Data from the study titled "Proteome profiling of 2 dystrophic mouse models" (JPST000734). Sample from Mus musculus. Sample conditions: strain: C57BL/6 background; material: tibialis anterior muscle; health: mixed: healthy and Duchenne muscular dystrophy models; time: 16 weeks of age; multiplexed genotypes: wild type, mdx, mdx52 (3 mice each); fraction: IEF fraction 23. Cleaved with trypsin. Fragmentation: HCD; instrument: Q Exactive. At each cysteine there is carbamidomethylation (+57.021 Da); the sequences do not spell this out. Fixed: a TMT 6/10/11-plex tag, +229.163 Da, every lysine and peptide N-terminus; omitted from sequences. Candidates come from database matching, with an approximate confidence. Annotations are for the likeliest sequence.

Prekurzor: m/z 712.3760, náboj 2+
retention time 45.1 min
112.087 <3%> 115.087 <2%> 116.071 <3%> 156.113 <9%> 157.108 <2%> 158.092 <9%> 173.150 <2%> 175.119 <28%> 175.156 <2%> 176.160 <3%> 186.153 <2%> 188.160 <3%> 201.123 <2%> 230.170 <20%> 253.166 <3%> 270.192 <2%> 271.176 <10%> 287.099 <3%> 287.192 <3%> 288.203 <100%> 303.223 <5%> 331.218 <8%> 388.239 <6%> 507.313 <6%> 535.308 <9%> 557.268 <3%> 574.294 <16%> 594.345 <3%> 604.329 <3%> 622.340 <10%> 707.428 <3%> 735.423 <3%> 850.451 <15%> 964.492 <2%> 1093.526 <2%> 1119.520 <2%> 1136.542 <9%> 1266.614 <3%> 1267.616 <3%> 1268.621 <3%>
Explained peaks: 175.119 is y1 +R, 288.203 is y2 +L, 574.294 is y5 +NGD, 1093.526 is y10, 331.218 is b1 +T, 388.239 is b2 +G, 535.308 is b3 +F, 622.340 is b4 +S, 735.423 is b5 +L, 850.451 is b6 +D, 964.492 is b7 +N, 1136.542 is b9 +GD, 157.108 is y1-H2O, 158.092 is y1-NH3, 270.192 is y2-H2O, 271.176 is y2-NH3, 557.268 is y5-NH3, 604.329 is b4-H2O, 1119.520 is b9-NH3, 303.223 is a1, 507.313 is a3, 594.345 is a4, 707.428 is a5, 201.123 is int. SL, 287.099 is int. DNG, 112.087 is imm R-NH3, 230.170 is whole tag
Assignment: TGFSLDNGDLR
Reliability: near certain
Runners-up: none found
Monoisotopic mass: 1422.7306 Da
Precursor error: +4.8 ppm
Share of listed intensity explained: 87%
Backbone bonds with an ion: 9 of 10
Taxon: Mus musculus
Measured neutral mass: 1422.737 Da
Stretches of unproven order: G8-D9